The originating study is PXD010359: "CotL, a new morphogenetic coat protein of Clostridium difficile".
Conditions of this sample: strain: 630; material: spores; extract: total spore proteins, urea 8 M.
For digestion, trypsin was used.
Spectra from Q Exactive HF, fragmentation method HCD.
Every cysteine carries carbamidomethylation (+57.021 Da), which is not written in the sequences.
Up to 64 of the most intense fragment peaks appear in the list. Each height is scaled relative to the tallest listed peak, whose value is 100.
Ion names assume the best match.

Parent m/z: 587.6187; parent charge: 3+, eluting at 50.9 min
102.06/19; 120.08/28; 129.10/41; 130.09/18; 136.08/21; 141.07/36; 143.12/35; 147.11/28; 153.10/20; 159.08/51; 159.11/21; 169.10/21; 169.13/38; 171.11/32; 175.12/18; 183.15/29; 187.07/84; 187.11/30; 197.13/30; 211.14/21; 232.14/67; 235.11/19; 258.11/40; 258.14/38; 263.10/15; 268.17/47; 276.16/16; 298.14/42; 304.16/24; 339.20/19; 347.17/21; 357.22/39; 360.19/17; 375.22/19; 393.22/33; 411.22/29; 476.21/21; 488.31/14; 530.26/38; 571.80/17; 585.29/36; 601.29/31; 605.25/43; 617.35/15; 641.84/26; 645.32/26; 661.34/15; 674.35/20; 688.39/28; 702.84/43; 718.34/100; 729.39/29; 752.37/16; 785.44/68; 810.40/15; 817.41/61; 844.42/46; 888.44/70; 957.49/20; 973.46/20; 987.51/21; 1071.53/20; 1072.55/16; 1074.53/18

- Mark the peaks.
  175.12 is y1 +R | 304.16 is y2 +E | 530.26 is y4 +PE | 601.29 is y5 +A | 729.39 is y6 +K | 844.42 is y7 +D | 571.80 is y10++ +ANI | 645.32 is y11++ +F | 702.84 is y12++ +D | 752.37 is y13++ +V | 187.07 is b2 +GE | 258.11 is b3 +A | 159.08 is a2 | 298.14 is int. APE | 357.22 is int. IDK | 102.06 is imm E | 120.08 is imm F

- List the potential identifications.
  1. GEAVDFANIDKAPEER, firm, 99%

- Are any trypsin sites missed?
  The peptide has 1, after K11.

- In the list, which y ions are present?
  y1, y2, y4, y5, y6, y7, y10, y11, y12 and y13.

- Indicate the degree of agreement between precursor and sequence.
  Compared with the calculated m/z (587.6198), the error amounts to -1.9 ppm.

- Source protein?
  Elongation factor Tu (tuf1, Q18CE4), residues 43 to 58.